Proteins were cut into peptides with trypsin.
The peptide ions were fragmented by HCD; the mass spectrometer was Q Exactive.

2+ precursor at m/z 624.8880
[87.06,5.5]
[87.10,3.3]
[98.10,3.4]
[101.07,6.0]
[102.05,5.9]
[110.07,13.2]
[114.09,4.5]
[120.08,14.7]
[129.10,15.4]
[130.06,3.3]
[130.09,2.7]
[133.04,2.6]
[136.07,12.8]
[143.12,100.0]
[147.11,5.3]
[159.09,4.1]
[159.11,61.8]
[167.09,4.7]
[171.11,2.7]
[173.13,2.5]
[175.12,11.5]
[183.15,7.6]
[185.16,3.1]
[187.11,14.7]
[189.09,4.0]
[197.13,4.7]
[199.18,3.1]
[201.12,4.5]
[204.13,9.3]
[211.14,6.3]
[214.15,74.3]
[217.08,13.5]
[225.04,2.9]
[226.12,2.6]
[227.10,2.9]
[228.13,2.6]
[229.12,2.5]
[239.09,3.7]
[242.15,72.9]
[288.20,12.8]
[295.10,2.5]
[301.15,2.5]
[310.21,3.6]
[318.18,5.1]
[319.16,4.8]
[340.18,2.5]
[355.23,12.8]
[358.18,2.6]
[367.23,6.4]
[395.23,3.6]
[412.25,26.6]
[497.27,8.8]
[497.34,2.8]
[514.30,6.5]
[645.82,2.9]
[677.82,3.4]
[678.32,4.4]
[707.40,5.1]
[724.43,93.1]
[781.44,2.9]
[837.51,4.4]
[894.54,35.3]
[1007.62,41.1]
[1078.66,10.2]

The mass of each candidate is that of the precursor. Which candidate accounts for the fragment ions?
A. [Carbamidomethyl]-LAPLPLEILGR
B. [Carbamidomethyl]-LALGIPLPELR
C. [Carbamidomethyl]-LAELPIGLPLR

Candidate B. Matched b and y ions: 5 for A, 12 for B and 6 for C.

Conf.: 85%
Peak annotations:
y1 175.12
y2 288.20
y4 514.30
y6 724.43
y7 837.51
y8 894.54
y9 1007.62
y10 1078.66
b1 171.11
b2 242.15
b3 355.23
b4 412.25
y4-NH3 497.27
y6-NH3 707.40
a1 143.12
a2 214.15
int IP-CO 183.15
int IP 211.14
int PE 227.10
int LPE 340.18
E immonium 102.05